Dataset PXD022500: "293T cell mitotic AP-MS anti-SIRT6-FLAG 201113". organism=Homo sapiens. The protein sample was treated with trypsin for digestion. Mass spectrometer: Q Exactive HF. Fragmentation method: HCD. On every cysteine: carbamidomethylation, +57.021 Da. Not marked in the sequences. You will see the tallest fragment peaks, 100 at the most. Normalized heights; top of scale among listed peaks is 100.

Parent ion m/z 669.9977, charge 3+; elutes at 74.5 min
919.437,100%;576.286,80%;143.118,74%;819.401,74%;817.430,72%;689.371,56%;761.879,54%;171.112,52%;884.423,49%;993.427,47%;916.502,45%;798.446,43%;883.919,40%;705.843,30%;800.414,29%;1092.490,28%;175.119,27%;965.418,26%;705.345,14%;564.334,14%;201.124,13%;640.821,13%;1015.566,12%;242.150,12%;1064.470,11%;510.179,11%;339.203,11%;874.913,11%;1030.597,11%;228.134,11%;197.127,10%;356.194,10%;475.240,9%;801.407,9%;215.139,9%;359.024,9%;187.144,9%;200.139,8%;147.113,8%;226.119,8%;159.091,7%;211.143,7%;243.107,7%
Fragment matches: y1 +R 175.119, y3 +WN 475.240, y4 +T 576.286, y5 +I 689.371, y6 +Q 817.430, y7 +V 916.502, y8 +V 1015.566, y10++ +NE(na) 640.821, y11++ +E 705.345, y12++ +I 761.879, y13++ +D 819.401, y14++ +E 883.919, y15++ +A 919.437, b2 +GL 171.112, b3 +A 242.150, b9 993.427, b10 +V 1092.490, y6-NH3 800.414, y14-H2O++ 874.913, a2 143.118, a9 965.418, internal IT-CO 187.144, internal IT-H2O 197.127, internal VQ-CO 200.139, internal IT 215.139, internal VQ 228.134, W immonium 159.091, y14++ M+1 884.423
Putative peptide: GLAEDIENEVVQITWNR, carrying a sodium ion in place of a proton (+21.982 Da) at an undetermined site - 90%
From protein: 116 kDa U5 small nuclear ribonucleoprotein component (EFTUD2, Q15029) | Residues: 695-711 | Species: Homo sapiens